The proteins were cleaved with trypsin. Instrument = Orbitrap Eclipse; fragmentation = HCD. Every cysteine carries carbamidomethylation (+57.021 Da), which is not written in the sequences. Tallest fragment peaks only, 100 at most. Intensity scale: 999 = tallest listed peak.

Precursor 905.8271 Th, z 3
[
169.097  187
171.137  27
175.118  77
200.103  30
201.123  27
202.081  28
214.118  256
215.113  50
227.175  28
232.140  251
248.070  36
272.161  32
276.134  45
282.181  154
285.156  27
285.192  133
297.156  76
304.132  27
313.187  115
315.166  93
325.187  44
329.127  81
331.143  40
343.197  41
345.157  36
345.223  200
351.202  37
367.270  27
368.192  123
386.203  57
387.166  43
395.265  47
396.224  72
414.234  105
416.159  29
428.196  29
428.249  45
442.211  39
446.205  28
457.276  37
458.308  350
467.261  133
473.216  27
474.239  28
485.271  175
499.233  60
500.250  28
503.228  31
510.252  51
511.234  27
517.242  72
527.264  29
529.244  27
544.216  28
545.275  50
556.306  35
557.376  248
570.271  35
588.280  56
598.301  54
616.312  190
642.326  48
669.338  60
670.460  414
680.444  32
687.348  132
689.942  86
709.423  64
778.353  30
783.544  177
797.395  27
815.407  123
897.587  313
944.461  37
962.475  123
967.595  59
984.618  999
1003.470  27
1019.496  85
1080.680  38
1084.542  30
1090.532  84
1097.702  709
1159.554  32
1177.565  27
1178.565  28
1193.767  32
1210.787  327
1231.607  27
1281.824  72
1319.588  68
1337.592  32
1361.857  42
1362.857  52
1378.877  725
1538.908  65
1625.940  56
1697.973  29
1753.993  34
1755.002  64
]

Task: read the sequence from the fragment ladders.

The precursor m/z of 905.8271 at charge 3+ translates to a neutral mass of 2714.459 Da.

From the C-terminus, the y series, with water plus one proton (19.018) as its origin:
y1 175.118: +156.100 = R
y2 232.140: +57.022 = G
y3 345.223: +113.083 = L/I
y4 458.308: +113.085 = L/I
y5 557.376: +99.068 = V
y6 670.460: +113.084 = L/I
y7 783.544: +113.084 = L/I
y8 897.587: +114.043 = N
y9 984.618: +87.031 = S
y10 1097.702: +113.084 = L/I
y11 1210.787: +113.085 = L/I
y12 1281.824: +71.037 = A
y13 1378.877: +97.053 = P
y14 1538.908: +160.031 = C(+57.02)
y15 1625.940: +87.032 = S
y? 1753.993: +128.053 = maybe Q, or A + G; order not shown
Remaining mass between the last y ion and MH+: 961.47 = unidentified residues

b ladder, starting at 1.007 for a proton, read from the N-terminus:
b? 214.118: +213.111 = maybe G + R, or N + V; order not shown
b? 313.187: +99.069 = V
b? 414.234: +101.047 = T
b? 485.271: +71.037 = A
b? 616.312: +131.041 = M
b? 687.348: +71.036 = A
b? 815.407: +128.059 = Q
b? 962.475: +147.068 = F
b? 1019.496: +57.021 = G
b? 1090.532: +71.036 = A
b? 1177.565: +87.033 = S
b? 1337.592: +160.027 = C(+57.02)

Putting the steps together: [213.111]VTAMAQFGASCPALLSNLLVLLGR. This is not a full sequence. L stands for leucine or isoleucine, which have the same mass.

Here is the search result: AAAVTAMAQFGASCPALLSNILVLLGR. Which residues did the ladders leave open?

Gap 213.111 -> AAA (213.111)
Calculated mass 2714.461 Da; observed 2714.459 Da.

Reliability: 0.99
Peak annotations:
m/z 984.618: y(9)
m/z 1378.877: y(13)
m/z 1097.702: y(10)
m/z 670.460: y(6)
m/z 458.308: y(4)
m/z 1210.787: y(11)
m/z 897.587: y(8)
m/z 214.118: b(3)
m/z 232.140: y(2)
m/z 557.376: y(5)
m/z 345.223: y(3)
m/z 616.312: b(7)
m/z 169.097: internal PA
m/z 783.544: y(7)
m/z 485.271: b(6)
m/z 282.181: internal PAL
m/z 467.261: b(6)-H2O
m/z 285.192: a(4)
m/z 687.348: b(8)
m/z 962.475: b(10)
m/z 815.407: b(9)
m/z 313.187: b(4)
m/z 414.234: b(5)
m/z 315.166: internal LSN
m/z 689.942: y(13)(2+)
m/z 1019.496: b(11)
m/z 1090.532: b(12)
m/z 329.127: internal CPA
m/z 175.118: y(1)
m/z 297.156: internal LSN-H2O
m/z 396.224: b(5)-H2O
m/z 1281.824: y(12)
m/z 1319.588: b(14)-H2O
m/z 1538.908: y(14)
m/z 1755.002: y(17) 13C
m/z 669.338: b(8)-H2O
m/z 967.595: y(9)-NH3
m/z 1625.940: y(15)
m/z 598.301: b(7)-H2O
m/z 1362.857: y(13)-NH3 13C
m/z 215.113: y(2)-NH3
m/z 395.265: internal PALL
m/z 428.249: internal LLSN
m/z 276.134: internal QF
m/z 1361.857: y(13)-NH3
m/z 343.197: internal AAVT
m/z 331.143: internal MAQ
m/z 442.211: internal CPAL
m/z 1080.680: y(10)-NH3
m/z 944.461: b(10)-H2O
m/z 457.276: a(6)
m/z 248.070: internal SC
m/z 1753.993: y(17)
m/z 272.161: internal AVT
m/z 1337.592: b(14)
m/z 1159.554: b(13)-H2O
m/z 1193.767: y(11)-NH3
m/z 200.103: internal AQ
m/z 416.159: internal ASCP
m/z 1178.565: b(13) 13C
m/z 202.081: internal SN
m/z 227.175: internal LL
m/z 797.395: b(9)-H2O
m/z 304.132: internal TAM
m/z 201.123: internal VT
m/z 1177.565: b(13)